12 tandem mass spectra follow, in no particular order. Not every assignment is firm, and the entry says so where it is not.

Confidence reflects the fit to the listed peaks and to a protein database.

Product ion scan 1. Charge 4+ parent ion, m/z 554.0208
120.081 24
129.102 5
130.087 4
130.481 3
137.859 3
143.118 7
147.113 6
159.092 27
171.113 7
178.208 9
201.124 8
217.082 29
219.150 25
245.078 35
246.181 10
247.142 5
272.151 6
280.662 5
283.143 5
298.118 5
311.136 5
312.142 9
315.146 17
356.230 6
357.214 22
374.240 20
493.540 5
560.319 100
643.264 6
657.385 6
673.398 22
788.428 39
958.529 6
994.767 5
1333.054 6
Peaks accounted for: -
Likeliest peptide: not identified

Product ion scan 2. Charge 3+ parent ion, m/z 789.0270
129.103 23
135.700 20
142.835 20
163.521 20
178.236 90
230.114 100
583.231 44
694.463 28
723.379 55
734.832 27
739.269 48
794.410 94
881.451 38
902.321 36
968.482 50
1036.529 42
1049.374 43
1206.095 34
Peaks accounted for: -
Likeliest peptide: unidentified

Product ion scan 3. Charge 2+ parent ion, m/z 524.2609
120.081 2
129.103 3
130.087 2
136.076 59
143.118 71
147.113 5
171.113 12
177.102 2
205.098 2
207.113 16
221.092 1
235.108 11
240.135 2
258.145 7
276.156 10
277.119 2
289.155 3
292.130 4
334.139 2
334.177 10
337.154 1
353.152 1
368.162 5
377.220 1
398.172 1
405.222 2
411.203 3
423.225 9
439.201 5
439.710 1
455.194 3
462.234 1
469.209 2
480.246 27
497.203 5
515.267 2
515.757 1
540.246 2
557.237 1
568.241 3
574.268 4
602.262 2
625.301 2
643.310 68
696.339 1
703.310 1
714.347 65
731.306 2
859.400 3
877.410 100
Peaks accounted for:
  120.081 imm. F
  129.103 y1-H2O
  130.087 y1-NH3
  136.076 imm. Y
  143.118 a2
  147.113 y1
  171.113 b2
  177.102 internal-GF-CO
  205.098 internal-GF
  207.113 internal-YA-CO
  221.092 internal-YG
  235.108 internal-YA
  258.145 y2-H2O
  276.156 y2
  277.119 internal-FE
  292.130 internal-AYG
  334.139 internal-GFE
  334.177 b3
  368.162 internal-YGF
  398.172 internal-YAY
  423.225 y3
  439.201 internal-AYGF
  455.194 internal-YAYG
  462.234 y4-H2O
  480.246 y4
  497.203 internal-YGFE
  625.301 b6
  643.310 y5
  696.339 y6-H2O
  714.347 y6
  859.400 y7-H2O
  877.410 y7
Likeliest peptide: GIYAYGFEK - 90%

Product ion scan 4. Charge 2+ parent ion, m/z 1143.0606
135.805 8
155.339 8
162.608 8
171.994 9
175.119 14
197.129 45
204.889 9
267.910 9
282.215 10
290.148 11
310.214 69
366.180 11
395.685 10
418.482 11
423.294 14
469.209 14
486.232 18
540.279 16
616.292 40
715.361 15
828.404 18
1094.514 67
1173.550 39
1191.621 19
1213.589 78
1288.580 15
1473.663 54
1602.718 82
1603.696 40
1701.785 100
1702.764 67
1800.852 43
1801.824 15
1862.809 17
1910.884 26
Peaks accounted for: -
Likeliest peptide: no confident match

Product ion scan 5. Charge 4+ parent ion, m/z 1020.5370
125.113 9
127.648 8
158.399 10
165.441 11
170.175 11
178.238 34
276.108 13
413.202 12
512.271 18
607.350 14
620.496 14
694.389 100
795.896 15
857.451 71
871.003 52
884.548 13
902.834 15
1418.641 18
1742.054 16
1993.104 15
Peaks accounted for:
  413.202 b4
  512.271 b5
  694.389 y6
  857.451 y7
  871.003 y16²⁺
Likeliest peptide: PSIDVLPPPGPPMEM(+15.99)PLEEPQAPPPPVIGIIYPPPEVR - 30%; PSIDVLPPPGPPM(+15.99)EMPLEEPQAPPPPVIGIIYPPPEVR - 30%
The site of the modification is ambiguous.

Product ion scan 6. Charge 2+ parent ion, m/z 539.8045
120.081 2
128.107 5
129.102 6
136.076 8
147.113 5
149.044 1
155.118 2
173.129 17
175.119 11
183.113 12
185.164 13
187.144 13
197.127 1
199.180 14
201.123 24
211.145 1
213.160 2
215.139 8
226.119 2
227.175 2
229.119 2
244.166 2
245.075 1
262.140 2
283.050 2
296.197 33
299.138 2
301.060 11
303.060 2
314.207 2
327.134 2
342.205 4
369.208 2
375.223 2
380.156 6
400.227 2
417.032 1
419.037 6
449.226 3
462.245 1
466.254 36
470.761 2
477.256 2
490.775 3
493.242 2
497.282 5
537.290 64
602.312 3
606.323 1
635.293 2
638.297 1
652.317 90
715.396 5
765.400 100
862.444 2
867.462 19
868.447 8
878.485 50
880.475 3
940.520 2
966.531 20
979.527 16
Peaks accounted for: -
Likeliest peptide: unassigned

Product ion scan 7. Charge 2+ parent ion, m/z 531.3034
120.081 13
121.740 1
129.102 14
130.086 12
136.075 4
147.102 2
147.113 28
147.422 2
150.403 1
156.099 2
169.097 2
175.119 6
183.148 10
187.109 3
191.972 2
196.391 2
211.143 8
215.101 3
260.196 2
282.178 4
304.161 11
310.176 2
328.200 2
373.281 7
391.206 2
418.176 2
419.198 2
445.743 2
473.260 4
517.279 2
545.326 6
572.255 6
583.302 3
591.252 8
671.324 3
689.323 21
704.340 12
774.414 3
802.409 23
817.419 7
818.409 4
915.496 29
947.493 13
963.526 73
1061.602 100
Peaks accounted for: -
Likeliest peptide: unassigned

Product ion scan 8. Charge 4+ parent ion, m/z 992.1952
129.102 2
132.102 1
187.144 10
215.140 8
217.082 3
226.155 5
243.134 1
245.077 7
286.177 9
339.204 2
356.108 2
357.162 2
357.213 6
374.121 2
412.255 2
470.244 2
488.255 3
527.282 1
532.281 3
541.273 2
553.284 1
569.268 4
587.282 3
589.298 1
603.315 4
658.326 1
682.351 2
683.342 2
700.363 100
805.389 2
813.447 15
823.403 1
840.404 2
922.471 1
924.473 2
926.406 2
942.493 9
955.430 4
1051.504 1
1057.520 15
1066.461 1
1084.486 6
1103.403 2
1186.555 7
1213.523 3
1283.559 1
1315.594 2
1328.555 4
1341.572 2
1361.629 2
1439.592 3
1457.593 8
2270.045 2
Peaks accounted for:
  132.102 y1
  187.144 a2
  215.140 b2
  217.082 internal-ES
  226.155 internal-PK
  243.134 y2-H2O
  245.077 internal-ED
  286.177 b3
  339.204 b4-H2O
  356.108 internal-DEE-H2O
  357.213 b4
  374.121 internal-DEE
  412.255 internal-KPSV
  470.244 b5-H2O
  488.255 b5
  532.281 y4
  569.268 internal-PARDE
  589.298 b6
  603.315 y5
  658.326 b7-H2O
  682.351 y6-H2O
  683.342 y6-NH3
  700.363 y6
  805.389 b8-H2O
  813.447 y7
  823.403 b8
  922.471 b9
  924.473 y8-H2O
  942.493 y8
  1051.504 b10
  1057.520 y9
  1186.555 y10
  1315.594 y11
  2270.045 y20
Likeliest peptide: TLAAMTSFVESDGEGAEPKPSVSEDDEEDELPARDEL - 99%

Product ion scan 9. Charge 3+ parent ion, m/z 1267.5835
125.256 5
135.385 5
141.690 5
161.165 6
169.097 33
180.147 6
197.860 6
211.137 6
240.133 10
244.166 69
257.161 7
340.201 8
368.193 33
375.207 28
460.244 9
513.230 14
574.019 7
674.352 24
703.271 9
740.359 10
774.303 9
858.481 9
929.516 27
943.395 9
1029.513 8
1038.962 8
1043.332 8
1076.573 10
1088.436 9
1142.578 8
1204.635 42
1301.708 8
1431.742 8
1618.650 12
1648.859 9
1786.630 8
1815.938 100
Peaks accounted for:
  169.097 internal-PA
  240.133 internal-PAA
  244.166 y2
  368.193 internal-PAAQ
  375.207 y3
  513.230 internal-PATDQ
  674.352 y6
  703.271 b8
  774.303 b9
  858.481 y8
  929.516 y9
  1076.573 y10
  1088.436 b13
  1204.635 y11
  1431.742 y13
  1618.650 b19
  1815.938 y17
Likeliest peptide: AMAGGDEAAGGEAGADSAEPAAQPATDQVQFAALGELMPK - 90%

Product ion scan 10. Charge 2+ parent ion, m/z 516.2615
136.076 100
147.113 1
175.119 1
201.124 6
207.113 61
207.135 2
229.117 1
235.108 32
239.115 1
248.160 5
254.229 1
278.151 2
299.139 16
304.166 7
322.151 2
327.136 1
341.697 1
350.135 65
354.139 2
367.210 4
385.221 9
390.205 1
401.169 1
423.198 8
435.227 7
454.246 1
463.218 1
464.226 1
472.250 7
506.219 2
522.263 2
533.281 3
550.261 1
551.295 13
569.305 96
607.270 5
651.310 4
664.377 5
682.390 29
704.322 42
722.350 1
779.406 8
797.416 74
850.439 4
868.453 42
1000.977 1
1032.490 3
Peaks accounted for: -
Likeliest peptide: no peptide assigned

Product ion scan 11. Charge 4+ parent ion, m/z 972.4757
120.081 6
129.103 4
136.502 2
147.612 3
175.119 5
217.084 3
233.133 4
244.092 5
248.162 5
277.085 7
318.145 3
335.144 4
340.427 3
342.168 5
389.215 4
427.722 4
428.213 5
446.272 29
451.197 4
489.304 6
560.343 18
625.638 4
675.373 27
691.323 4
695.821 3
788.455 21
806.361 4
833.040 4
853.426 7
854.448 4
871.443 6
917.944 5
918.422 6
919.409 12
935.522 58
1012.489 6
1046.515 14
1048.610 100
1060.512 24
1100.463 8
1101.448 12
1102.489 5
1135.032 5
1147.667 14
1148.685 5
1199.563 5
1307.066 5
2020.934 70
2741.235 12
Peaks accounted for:
  120.081 imm. F
  129.103 y1-H2O
  217.084 internal-ES
  233.133 a2
  244.092 internal-DQ
  248.162 y2
  277.085 internal-M(+15.99)E
  318.145 b3
  451.197 b8-NH3²⁺
  489.304 y5
  560.343 y6
  675.373 y7
  788.455 y8
  833.040 b23³⁺
  917.944 b17²⁺
  918.422 b8
  935.522 y9
  1046.515 b9
  1048.610 y10
  1060.512 b20²⁺
  1147.667 y11
  2020.934 b19
Likeliest peptide: M(+15.99)LGVKDEEKPESTTATTGEVM(+15.99)ETDQVIFLDAGALTK - 90%

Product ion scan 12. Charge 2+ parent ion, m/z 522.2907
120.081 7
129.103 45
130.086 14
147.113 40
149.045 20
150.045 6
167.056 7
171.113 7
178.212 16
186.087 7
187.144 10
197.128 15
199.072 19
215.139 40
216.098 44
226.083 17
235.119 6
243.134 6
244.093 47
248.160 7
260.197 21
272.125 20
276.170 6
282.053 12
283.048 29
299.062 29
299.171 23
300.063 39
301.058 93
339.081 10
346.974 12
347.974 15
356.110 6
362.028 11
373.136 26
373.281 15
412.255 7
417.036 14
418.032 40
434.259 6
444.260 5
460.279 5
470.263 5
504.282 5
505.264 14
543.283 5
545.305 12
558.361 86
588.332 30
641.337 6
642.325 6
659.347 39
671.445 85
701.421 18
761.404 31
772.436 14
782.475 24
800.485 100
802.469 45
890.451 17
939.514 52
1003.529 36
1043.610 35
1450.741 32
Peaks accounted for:
  129.103 y1-H2O
  130.086 y1-NH3
  147.113 y1
  216.098 a2
  226.083 b2-H2O
  244.093 b2
  260.197 y2
  299.171 internal-LGQ
  356.110 b3-NH3
  373.136 b3
  373.281 y3
  412.255 internal-LGQI
  558.361 y5
  671.445 y6
  782.475 y7-H2O
  800.485 y7
Likeliest peptide: NEELGQILK - 95%

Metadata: The study covers Spodoptera frugiperda and Trichoplusia ni. Protease for the digest: trypsin. Processing: isotope clusters collapsed and converted to charge 1; other peaks left as measured.